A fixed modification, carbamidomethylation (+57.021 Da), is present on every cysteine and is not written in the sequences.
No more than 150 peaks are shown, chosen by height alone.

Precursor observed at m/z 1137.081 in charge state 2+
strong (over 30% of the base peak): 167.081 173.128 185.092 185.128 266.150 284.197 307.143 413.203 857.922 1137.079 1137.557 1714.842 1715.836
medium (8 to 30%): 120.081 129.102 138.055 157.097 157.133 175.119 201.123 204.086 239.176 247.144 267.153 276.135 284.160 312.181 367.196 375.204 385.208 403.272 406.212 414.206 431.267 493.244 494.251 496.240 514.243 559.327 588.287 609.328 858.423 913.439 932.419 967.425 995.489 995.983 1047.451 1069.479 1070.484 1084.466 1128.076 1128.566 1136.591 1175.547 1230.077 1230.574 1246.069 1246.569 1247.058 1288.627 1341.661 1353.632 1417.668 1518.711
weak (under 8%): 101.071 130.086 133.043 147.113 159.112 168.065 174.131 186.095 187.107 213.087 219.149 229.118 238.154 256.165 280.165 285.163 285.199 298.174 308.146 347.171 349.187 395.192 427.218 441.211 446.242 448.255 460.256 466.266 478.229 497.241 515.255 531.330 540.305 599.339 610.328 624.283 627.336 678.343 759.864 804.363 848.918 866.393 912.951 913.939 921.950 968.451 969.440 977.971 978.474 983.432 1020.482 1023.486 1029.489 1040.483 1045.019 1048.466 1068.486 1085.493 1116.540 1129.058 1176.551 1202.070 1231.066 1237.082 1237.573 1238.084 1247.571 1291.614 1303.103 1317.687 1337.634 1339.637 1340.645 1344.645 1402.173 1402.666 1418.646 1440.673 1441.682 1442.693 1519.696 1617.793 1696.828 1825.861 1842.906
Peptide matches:
1. ALVFQPVTELKDQTDFEHR - 0.99
Mods: none
Explained intensity: 50%
Cleavages seen: 15 of 18
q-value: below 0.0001
Organism: Mus musculus
Neutral mass: 2272.147 Da
Interpreted peaks: 101.07 -> immonium Q, 120.08 -> immonium F, 157.13 -> a2, 173.13 -> internal-VT-CO, 174.13 -> internal-VT-CO iso1, 175.12 -> y1, 185.13 -> b2, 201.12 -> internal-VT, 219.15 -> internal-VF-CO, 247.14 -> internal-VF, 276.14 -> internal-FQ, 280.17 -> internal-PVT-H2O, 284.20 -> b3, 285.20 -> b3 iso1, 298.17 -> internal-PVT, 312.18 -> y2, 375.20 -> internal-VFQ, 403.27 -> a4, 427.22 -> internal-PVTE, 431.27 -> b4, 531.33 -> a5, 540.31 -> internal-PVTEL, 559.33 -> b5, 588.29 -> y4, 759.86 -> y12(2+), 804.36 -> y6, 848.92 -> y14-H2O(2+), 857.92 -> y14(2+), 858.42 -> y14(2+) iso1, 912.95 -> y15-H2O(2+), 913.44 -> y15-NH3(2+), 913.94 -> y15-NH3(2+) iso1, 921.95 -> y15(2+), 932.42 -> y7, 995.49 -> y16(2+), 995.98 -> y16(2+) iso1, 1045.02 -> y17(2+), 1047.45 -> y8, 1128.08 -> prec-H2O(2+), 1128.57 -> prec-NH3(2+), 1129.06 -> prec-NH3(2+) iso1, 1137.08 -> prec(2+), 1175.55 -> y9, 1176.55 -> y9 iso1, 1288.63 -> y10, 1417.67 -> y11, 1518.71 -> y12, 1617.79 -> y13, 1696.83 -> y14-H2O, 1714.84 -> y14, 1715.84 -> y14 iso1, 1825.86 -> y15-NH3, 1842.91 -> y15

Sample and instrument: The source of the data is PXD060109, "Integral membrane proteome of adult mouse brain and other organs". Taxon: Mus musculus. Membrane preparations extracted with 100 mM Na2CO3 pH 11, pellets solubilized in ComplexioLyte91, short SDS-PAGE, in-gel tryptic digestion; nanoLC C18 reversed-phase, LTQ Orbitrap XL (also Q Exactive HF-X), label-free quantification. The sample: genotype: wild type; material: skeletal muscle; extract: integral membrane fraction (carbonate-extracted); time: adult. The sample was digested using trypsin.